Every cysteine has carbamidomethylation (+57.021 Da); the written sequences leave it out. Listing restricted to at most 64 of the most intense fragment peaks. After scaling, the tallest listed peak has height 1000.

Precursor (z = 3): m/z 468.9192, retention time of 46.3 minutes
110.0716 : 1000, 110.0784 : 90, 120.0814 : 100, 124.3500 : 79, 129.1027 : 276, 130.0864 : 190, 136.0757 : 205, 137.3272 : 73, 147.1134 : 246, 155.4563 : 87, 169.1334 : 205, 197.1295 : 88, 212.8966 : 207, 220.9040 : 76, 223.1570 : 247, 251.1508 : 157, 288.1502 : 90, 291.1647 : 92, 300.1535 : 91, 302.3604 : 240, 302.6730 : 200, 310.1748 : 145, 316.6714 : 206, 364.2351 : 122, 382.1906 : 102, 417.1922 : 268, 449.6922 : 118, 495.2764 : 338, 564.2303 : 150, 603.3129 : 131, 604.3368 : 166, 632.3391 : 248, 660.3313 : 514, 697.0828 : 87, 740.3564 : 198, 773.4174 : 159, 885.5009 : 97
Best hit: HIIMHIGPTNSGK
Posterior probability: 99%
Theoretical neutral mass: 1403.7344 Da | Precursor error: +1.0 ppm | Matched intensity: 59% | Protein: ATP-dependent RNA helicase SUV3, mitochondrial (SUV3, P32580) | Protein positions: 233-245 | Taxon: Saccharomyces cerevisiae | Neutral mass: 1403.736 Da | Order not fixed by the main ion series: H1-I2, P8-N10, S11-G12
Fragment annotation: immonium H = 110.0716; y7 = 660.3313; b4 = 495.2764; y1-H2O = 129.1027; b5 = 632.3391; a2 = 223.1570; y1 = 147.1134; b5++ = 316.6714; y1-NH3 = 130.0864; a5 = 604.3368; y8 = 773.4174; b2 = 251.1508; y6 = 603.3129; b3 = 364.2351; internal IMH = 382.1906; y3 = 291.1647

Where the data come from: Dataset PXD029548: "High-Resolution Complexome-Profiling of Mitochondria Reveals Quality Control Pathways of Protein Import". The sample material stems from Saccharomyces cerevisiae. Sample details: material: isolated mitochondria; extract: digitonin-solubilised protein complexes, blue native gel slice; fraction: gel slice 113. enzyme=trypsin. The data come from Orbitrap Exploris 480.